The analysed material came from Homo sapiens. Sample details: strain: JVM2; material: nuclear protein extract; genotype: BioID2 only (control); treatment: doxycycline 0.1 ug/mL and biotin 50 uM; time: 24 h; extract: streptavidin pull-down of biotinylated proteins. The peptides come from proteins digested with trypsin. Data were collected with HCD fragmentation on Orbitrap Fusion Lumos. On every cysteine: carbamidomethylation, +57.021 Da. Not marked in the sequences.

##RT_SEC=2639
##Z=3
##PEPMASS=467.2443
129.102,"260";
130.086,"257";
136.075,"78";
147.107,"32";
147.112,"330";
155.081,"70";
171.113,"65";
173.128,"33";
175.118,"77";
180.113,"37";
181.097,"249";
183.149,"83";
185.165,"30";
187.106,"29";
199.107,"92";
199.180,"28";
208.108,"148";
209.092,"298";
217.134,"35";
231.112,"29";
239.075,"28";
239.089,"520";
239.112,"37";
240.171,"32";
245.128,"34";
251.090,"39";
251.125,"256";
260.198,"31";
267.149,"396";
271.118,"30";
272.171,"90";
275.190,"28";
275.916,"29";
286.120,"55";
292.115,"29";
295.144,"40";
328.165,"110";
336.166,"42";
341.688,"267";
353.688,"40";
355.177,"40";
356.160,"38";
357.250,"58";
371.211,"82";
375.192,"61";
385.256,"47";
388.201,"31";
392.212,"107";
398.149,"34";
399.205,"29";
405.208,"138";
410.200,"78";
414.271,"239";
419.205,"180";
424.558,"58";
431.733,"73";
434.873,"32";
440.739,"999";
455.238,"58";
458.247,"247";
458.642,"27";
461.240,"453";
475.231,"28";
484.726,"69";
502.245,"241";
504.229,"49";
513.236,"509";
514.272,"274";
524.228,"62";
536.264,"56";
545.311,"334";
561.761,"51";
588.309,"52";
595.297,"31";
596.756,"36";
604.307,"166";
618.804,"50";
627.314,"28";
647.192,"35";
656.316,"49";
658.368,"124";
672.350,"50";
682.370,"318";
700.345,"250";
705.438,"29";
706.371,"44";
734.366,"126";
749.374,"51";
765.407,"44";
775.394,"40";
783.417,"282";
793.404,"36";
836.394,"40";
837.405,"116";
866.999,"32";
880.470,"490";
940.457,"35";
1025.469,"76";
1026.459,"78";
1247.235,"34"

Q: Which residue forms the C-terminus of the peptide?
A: K, that is, lysine.

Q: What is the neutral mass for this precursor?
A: 1398.711 Da, calculated as (m/z − 1.00728) × 3.

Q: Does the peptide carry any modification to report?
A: No reportable modification.

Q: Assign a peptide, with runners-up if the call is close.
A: QPFFPTHMGPIK (prob. 99%)

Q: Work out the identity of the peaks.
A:
y1-H2O+: 129.102
y1-NH3+: 130.086
y1+: 147.112
GP internal: 155.081
PT-CO internal: 171.113
PT-H2O internal: 181.097
PT internal: 199.107
b2-H2O+: 208.108
b2-NH3+: 209.092
PF-CO internal: 217.134
TH internal: 239.112
PF internal: 245.128
y2+: 260.198
FF-CO internal: 267.149
MGP internal: 286.120
FF internal: 295.144
PTH internal: 336.166
y6++: 341.688
b3-H2O+: 355.177
b3-NH3+: 356.160
y3+: 357.250
y7++: 392.212
MGPI internal: 399.205
y4+: 414.271
b7-H2O++: 419.205
y11+++: 424.558
y8-H2O++: 431.733
y8++: 440.739
parent-H2O+++: 461.240
b8-H2O++: 484.726
b4-H2O+: 502.245
b9-H2O++: 513.236
y9++: 514.272
PTHMG internal: 524.228
y5+: 545.311
b10-H2O++: 561.761
b11++: 627.314
y6+: 682.370
b6-H2O+: 700.345
y7-H2O+: 765.407
y7+: 783.417
b7-H2O+: 837.405
y8+: 880.470
b9-H2O+: 1025.469